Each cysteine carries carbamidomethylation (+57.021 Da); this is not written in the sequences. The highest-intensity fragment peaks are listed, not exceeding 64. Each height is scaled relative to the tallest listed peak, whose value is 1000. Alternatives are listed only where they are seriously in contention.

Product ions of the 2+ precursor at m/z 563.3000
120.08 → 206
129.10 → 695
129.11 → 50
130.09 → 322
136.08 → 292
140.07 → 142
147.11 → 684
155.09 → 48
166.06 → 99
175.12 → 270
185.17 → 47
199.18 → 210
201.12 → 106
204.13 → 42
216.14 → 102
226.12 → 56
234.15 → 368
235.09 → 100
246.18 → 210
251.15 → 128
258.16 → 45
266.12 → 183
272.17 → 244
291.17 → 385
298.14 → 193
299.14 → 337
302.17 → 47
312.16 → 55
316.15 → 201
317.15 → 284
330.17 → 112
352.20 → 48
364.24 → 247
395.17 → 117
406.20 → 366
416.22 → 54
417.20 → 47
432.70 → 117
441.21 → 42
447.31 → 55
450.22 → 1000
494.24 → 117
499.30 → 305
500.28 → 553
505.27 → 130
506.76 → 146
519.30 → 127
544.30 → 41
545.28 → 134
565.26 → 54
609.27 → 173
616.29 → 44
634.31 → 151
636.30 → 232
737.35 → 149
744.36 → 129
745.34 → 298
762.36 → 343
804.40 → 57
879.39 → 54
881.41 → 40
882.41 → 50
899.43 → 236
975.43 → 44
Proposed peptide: ILHQEVN[Deamidated]GSK - 0.99
Error: +2.5 ppm; Intensity explained: 55%; Bonds covered: 9 of 9; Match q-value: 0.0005; Residues the ladder does not order: none
Annotated peaks: y1 = 147.11; y2 = 234.15; y3 = 291.17; y4 = 406.20; y5 = 505.27; y6 = 634.31; y7 = 762.36; y8 = 899.43; y8(2+) = 450.22; y9(2+) = 506.76; b3 = 364.24; y1-18 = 129.10; y1-17 = 130.09; y2-18 = 216.14; y6-18 = 616.29; y7-18 = 744.36; y7-17 = 745.34; y8-18 = 881.41; y8-18(2+) = 441.21; b5-18(2+) = 302.17; a2 = 199.18; int(LH) = 251.15; int(HQ) = 266.12; int(HQE) = 395.17; int(HQEV) = 494.24

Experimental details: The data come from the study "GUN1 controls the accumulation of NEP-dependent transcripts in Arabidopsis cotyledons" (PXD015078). Taxonomy: Arabidopsis thaliana. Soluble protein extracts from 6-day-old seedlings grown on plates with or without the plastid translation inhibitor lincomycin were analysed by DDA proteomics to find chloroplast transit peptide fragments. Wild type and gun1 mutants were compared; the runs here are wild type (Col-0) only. Experimental condition: strain: Col-0; genotype: wild type; material: seedlings (cotyledons); treatment: none (no lincomycin); time: 6 days after sowing; extract: soluble protein fraction. Protease used: trypsin. The mass spectrometer used for acquisition was Q Exactive.